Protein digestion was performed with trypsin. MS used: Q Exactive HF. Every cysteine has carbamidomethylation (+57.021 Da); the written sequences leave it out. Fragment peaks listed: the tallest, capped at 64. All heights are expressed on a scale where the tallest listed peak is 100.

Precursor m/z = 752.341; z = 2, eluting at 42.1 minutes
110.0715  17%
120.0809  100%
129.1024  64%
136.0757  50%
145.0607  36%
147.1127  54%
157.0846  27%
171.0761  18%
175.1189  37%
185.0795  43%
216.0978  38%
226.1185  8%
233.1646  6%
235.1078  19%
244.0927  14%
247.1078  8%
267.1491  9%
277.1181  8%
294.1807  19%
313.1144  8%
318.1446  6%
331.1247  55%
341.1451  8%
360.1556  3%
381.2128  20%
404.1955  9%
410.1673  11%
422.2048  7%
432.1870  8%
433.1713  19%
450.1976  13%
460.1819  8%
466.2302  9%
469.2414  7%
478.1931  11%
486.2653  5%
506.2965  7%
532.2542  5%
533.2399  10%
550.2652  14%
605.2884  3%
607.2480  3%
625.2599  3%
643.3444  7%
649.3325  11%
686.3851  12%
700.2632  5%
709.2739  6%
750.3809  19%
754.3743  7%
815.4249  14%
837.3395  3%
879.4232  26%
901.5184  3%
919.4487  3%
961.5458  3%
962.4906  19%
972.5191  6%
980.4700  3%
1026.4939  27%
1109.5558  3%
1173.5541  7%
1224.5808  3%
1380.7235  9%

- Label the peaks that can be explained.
  120.0809	Imm-F
129.1024	y1-18
331.1247	b4
147.1127	y1
216.0978	b3
145.0607	b2
1026.4939	y8
879.4232	y7
750.3809	y6
962.4906	y8-64
550.2652	y4
815.4249	y7-64
244.0927	internal GAD
450.1976	a5
686.3851	y6-64
478.1931	b5
649.3325	y5
533.2399	y4-17
404.1955	y3-18
313.1144	b4-18
460.1819	b5-18
277.1181	y2-17
1173.5541	y9
422.2048	y3
532.2542	y4-18
486.2653	y4-64
1224.5808	y10-64
625.2599	b6
1109.5558	y9-64
607.2480	b6-18
837.3395	b8-18

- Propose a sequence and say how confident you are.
  SGADFFETVQQM[+15.9949]K
Match probability: 0.99

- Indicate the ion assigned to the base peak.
  The m/z 120.0809 peak is Imm-F, meaning the immonium ion of phenylalanine.

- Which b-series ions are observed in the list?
  b2, b3, b4, b5 and b6.

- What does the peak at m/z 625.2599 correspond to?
  The peak at m/z 625.2599 is the ion b6, which here means the first 6 residues (SGADFF), charge 1+.